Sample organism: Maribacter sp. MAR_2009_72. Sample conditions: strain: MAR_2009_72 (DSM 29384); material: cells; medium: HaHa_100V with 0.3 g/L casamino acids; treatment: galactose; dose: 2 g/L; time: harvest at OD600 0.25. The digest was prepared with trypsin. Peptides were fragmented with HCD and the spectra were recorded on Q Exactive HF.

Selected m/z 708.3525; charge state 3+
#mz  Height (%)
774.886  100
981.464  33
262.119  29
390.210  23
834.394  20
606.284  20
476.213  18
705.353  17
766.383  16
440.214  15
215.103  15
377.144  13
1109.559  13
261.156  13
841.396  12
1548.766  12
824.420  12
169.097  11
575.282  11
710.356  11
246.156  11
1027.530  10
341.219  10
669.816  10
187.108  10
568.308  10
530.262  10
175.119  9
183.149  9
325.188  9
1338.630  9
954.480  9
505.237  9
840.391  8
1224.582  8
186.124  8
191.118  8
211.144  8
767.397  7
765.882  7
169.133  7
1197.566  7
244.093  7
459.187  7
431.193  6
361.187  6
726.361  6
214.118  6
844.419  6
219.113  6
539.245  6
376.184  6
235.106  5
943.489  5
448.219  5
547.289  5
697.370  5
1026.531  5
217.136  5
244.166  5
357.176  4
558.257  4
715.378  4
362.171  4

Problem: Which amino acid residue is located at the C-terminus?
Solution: Arginine (R).

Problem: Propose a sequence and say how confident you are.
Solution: VDFNVPLNDKFEVTDTNR (99%)

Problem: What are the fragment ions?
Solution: 175.119 y1; 183.149 int(PL-CO); 186.124 int(NV-CO); 187.108 a2; 211.144 int(PL); 214.118 int(NV); 215.103 b2; 262.119 int(FN); 325.188 int(PLN); 361.187 int(FNV); 362.171 b3; 376.184 int(FEV); 377.144 int(DFN); 390.210 y3; 440.214 int(PLND); 448.219 a4; 459.187 b4-NH3; 476.213 b4; 505.237 y4; 547.289 a5; 558.257 b5-NH3; 568.308 int(PLNDK); 575.282 b5; 606.284 y5; 669.816 y11++; 705.353 y6; 715.378 int(PLNDKF); 726.361 y12++; 765.882 y13-H2O++; 774.886 y13++; 824.420 y14++; 834.394 y7; 981.464 y8; 1109.559 y9; 1224.582 y10; 1338.630 y11; 1548.766 y13

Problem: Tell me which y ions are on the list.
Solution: y1, y3, y4, y5, y6, y7, y8, y9, y10, y11, y12, y13 and y14.

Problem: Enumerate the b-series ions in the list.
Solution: b2, b3, b4 and b5.

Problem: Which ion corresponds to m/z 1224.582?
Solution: It is y10 at m/z 1224.582: the last 10 residues (DKFEVTDTNR), charge 1+.